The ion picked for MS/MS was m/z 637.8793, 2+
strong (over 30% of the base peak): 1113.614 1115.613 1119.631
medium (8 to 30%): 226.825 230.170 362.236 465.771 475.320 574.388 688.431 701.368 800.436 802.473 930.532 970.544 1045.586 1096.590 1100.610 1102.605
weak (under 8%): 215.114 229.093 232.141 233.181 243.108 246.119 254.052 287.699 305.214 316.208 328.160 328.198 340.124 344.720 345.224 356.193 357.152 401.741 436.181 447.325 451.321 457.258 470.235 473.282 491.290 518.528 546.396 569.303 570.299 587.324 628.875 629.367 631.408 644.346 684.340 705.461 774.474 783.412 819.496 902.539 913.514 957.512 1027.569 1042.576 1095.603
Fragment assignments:
mz,ion
232.141,y2 +GR
345.224,y3 +I
473.282,y4 +Q
587.324,y5 +N
644.346,y6 +G
701.368,y7 +G
800.436,y8 +V
913.514,y9 +I
362.236,b1 +(tmtpro)-G
475.320,b2 +I
574.388,b3 +V
631.408,b4 +G
688.431,b5 +G
802.473,b6 +N
930.532,b7 +Q
215.114,y2-NH3
328.198,y3-NH3
570.299,y5-NH3
684.340,y7-NH3
783.412,y8-NH3
447.325,a2
546.396,a3
774.474,a6
902.539,a7
628.875,precursor-H2O^2
629.367,precursor-NH3^2
229.093,int(GGN)
328.160,int(VGGN)
356.193,int(NQI)
357.152,int(GGNQ)
305.214,whole tag
Match: (tmtpro)-GIVGGNQIGR
Est. probability: 99%
Not ruled out: none
Elemental formula: C48[13C]7H96N16[15N]2O16; Monoisotopic mass: 1273.7427 Da; Intensity explained: 32%; Cleavages seen: 8 of 9; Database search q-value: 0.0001; Neutral mass: 1273.744 Da; Residues whose order the peaks leave open: G9-R10

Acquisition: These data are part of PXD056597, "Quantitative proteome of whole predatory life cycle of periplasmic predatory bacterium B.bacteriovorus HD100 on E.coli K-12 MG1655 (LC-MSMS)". Sample species: Bdellovibrio bacteriovorus HD100. Recorded for this sample: strain: HD100 and K-12 MG1655; material: cell pellet; genotype: wild type; medium: Ca/HEPES buffer. The proteins underwent trypsin digestion. Source instrument: Orbitrap Fusion Lumos.